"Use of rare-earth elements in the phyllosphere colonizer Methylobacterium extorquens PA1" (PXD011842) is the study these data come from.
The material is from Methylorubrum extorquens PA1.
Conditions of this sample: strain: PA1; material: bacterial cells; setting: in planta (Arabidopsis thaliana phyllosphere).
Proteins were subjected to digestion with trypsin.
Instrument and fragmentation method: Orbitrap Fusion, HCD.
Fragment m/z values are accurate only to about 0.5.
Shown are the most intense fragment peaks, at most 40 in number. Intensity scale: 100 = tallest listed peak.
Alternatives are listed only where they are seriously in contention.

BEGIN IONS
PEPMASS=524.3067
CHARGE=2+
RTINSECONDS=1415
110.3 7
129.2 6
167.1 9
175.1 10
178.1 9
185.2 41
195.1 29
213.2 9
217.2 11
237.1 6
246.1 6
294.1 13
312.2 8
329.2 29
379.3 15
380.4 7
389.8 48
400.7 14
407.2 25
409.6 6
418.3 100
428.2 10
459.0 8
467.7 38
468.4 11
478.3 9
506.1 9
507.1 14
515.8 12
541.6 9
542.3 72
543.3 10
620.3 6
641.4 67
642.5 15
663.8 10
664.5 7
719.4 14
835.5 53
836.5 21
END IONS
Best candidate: IVGHVNVPGR
Probability: 99%
Modified residues: none
Formula: C46H78N16O12
Error: +0.3 ppm
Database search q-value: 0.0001
Neutral mass: 1046.599 Da
Peak identities: 175.1 = y1; 185.2 = a2; 195.1 = b2-H2O; 213.2 = b2; 312.2 = y3-NH3; 329.2 = y3; 379.3 = a4; 389.8 = y7²⁺; 407.2 = b4; 418.3 = y8²⁺; 428.2 = y4; 467.7 = y9²⁺; 478.3 = a5; 506.1 = b5; 542.3 = y5; 543.3 = y5 M+1; 620.3 = b6; 641.4 = y6; 642.5 = y6 M+1; 719.4 = b7; 835.5 = y8; 836.5 = y8 M+1